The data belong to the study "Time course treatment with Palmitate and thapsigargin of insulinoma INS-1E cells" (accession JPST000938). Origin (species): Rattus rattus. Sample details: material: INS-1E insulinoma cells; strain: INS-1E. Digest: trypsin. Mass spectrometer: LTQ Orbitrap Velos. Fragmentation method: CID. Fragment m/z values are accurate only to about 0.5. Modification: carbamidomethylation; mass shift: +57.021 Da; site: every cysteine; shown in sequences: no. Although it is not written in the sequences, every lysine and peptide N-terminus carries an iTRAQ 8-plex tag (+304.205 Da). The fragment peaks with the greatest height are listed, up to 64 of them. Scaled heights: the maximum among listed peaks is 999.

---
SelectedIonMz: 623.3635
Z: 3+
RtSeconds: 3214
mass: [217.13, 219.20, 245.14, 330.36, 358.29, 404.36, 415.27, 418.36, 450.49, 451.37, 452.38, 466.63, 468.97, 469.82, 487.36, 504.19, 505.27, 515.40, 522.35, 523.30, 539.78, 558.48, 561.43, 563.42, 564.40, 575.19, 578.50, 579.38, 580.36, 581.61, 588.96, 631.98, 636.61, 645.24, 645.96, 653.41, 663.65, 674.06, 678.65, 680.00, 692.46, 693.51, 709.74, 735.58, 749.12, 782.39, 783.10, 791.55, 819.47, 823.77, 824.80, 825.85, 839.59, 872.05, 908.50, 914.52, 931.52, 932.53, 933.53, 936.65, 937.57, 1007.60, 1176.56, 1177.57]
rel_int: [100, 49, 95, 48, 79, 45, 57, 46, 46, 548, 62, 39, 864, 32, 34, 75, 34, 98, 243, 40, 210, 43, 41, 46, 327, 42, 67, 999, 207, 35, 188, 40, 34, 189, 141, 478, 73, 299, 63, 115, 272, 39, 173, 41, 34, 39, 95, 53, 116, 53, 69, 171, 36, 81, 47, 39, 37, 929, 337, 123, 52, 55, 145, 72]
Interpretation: LDNDGLPFIGAK
Estimated confidence: 99%
Modified residues: only the fixed ones; Calculated mass: 1867.0665 Da; Precursor error: +1.2 ppm; Share of listed intensity explained: 66%; Cleavages seen: 8 of 11; Protein match: DNA-directed RNA polymerase I subunit RPA2 (Polr1b, O54888); Location: 807-818; Measured neutral mass: 1867.069 Da; Order not shown by the fragments: D2-G5
Labelled peaks: 418.36 [b1]; 451.37 [y1]; 452.38 [y1 iso1]; 468.97 [y6++]; 515.40 [b7++ or b2-H2O]; 522.35 [y2]; 523.30 [y2 iso1]; 561.43 [y3-H2O]; 579.38 [y3]; 580.36 [y3 iso1]; 588.96 [b8++]; 645.24 [b9++]; 674.06 [b10++]; 692.46 [y4]; 693.51 [y4 iso1]; 709.74 [b11++]; 819.47 [b5]; 839.59 [y5]; 914.52 [b6-H2O]; 932.53 [b6]; 933.53 [b6 iso1]; 936.65 [y6]; 937.57 [y6 iso1]; 1176.56 [b8]; 1177.57 [b8 iso1]